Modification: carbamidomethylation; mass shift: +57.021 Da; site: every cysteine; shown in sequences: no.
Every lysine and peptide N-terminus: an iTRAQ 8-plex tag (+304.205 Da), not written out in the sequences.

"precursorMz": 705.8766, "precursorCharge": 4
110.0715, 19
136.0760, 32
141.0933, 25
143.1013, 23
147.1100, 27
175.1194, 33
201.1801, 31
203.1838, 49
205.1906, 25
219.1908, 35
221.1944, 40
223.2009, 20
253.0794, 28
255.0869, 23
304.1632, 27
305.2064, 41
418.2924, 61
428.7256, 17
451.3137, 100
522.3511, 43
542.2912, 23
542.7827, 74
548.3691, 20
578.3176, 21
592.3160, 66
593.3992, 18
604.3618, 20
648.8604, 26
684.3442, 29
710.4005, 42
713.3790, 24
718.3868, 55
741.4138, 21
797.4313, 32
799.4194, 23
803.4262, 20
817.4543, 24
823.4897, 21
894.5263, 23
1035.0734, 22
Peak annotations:
y1: 451.3137
b7^2+: 542.7827
b8^2+: 592.3160
b1: 418.2924
y2: 522.3511
b9^2+: 648.8604
b10^2+: 713.3790
b4: 741.4138
b3: 604.3618
imm(H): 110.0715
y3: 593.3992
b5^2+: 428.7256
Rank 1: LGEHN(+0.98)IDVLEGNEQFINAAK - secure, 98%
Chemical formula: C110[13C]14H198N32[15N]2O40; Monoisotopic mass: 2819.4915 Da; Bond coverage: 11 of 19; Measured neutral mass: 2819.477 Da

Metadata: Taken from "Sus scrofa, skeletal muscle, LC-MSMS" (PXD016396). This one is from Sus scrofa domesticus. Experimental condition: run type: fraction series; strain: Duroc x Landrace x Large White crossbred; material: longissimus dorsi skeletal muscle; multiplexed diets: control (1.31% lysine), lysine deficiency (0.83% lysine), lysine rescue, pooled reference; fraction: 10. Digest: trypsin. Recorded with HCD fragmentation (instrument: Orbitrap Fusion).